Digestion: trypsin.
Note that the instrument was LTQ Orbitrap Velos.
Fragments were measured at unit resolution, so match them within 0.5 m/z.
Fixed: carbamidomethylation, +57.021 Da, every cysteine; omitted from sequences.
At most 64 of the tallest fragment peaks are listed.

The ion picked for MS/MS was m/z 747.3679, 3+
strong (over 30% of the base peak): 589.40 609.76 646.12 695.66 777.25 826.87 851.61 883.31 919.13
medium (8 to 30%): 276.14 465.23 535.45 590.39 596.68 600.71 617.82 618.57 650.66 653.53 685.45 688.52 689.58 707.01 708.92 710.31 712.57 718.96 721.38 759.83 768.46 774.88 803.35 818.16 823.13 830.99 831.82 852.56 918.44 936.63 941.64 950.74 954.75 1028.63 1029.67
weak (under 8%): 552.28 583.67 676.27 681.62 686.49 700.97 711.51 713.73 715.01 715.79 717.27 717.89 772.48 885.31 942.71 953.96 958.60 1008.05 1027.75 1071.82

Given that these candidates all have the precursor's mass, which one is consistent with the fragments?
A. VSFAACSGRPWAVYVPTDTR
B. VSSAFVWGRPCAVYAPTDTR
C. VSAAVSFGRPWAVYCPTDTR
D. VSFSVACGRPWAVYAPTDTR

Option A. b and y ions matched in the spectrum: 16 for A, 7 for B, 5 for C and 9 for D.

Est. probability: 99%
Marked peaks: [(826.87, "b15++"), (589.40, "y5"), (777.25, "b14++"), (695.66, "b13++"), (851.61, "y7"), (646.12, "b12++"), (883.31, "y15++"), (688.52, "y6"), (803.35, "y14++"), (590.39, "y5 iso1"), (936.63, "b9"), (852.56, "y7 iso1"), (759.83, "y13++"), (950.74, "y8"), (918.44, "y16++ or b9-H2O"), (689.58, "y6 iso1"), (276.14, "y2"), (953.96, "y17++"), (1027.75, "y18++")]